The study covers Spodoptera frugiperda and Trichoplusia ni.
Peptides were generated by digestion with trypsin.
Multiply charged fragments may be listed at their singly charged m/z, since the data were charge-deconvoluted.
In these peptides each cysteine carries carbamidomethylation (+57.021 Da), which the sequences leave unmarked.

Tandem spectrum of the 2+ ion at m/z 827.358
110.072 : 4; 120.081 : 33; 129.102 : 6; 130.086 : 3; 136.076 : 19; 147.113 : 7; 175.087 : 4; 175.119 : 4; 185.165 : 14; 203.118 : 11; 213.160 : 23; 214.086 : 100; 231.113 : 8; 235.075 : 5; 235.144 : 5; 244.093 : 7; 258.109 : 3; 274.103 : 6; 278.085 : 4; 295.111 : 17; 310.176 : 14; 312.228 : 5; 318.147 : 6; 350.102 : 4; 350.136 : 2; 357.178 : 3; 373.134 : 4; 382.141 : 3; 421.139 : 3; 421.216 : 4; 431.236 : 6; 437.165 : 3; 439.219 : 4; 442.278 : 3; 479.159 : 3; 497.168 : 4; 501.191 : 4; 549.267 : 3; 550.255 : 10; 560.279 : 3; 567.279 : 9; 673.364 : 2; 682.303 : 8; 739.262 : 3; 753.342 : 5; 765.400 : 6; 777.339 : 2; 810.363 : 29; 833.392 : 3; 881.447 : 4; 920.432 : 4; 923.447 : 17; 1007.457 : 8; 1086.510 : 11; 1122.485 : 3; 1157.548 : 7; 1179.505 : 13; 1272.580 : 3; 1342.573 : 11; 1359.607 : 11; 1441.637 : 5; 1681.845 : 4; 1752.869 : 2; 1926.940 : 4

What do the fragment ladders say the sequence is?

The precursor sits at m/z 827.358 with charge 2+, so the neutral mass is 1652.701 Da.

The y ions, taken from the C-terminus, build up from water plus a proton (19.018):
y1 147.113: +128.095 = K
y2 310.176: +163.063 = Y
y3 439.219: +129.043 = E
y4 567.279: +128.060 = Q
y5 682.303: +115.024 = D
y6 753.342: +71.039 = A
y7 810.363: +57.021 = G
y8 923.447: +113.084 = L/I
y9 1086.510: +163.063 = Y
y10 1157.548: +71.038 = A
y11 1272.580: +115.032 = D
y12 1359.607: +87.027 = S
Step from the last y ion to MH+: 294.10 = a gap, perhaps F + M(+15.99), or M + Y

Take a proton (1.007) as the start and read the b series from the N-terminus:
b2 295.111: +294.104 = a gap, perhaps F + M(+15.99), or M + Y
b3 382.141: +87.030 = S
b4 497.168: +115.027 = D

What the steps support is <gap 294.104>SDAYLGADQEYK; they leave the rest open. Any L could be I.

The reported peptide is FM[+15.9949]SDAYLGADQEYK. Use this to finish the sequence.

FM[+15.9949] accounts for the 294.104 gap (calc. 294.104).
Calculated mass 1652.703 Da; observed 1652.701 Da.

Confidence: 99%
What each peak is: immonium F (120.08), y7 (810.36), immonium Y (136.08), y8 (923.45), b2 (295.11), y2 (310.18), y12 (1359.61), y9 (1086.51), y12-NH3 (1342.57), y4-NH3 (550.26), y4 (567.28), b2-CH4SO (231.11), y5 (682.30), y1 (147.11), int DQ (244.09), y10 (1157.55), int SDA (274.10), y1-H2O (129.10), b3-CH4SO (318.15), y6 (753.34), int M[+15.9949]S (235.08), y3 (439.22), b4 (497.17), int M[+15.9949]SD (350.10), int DQE (373.13), y1-NH3 (130.09), b3 (382.14), y4-H2O (549.27), int QE (258.11), int SDAY (437.17), int M[+15.9949]SDA (421.14), y11 (1272.58), int LGAD (357.18), b4-H2O (479.16), int DAY (350.14)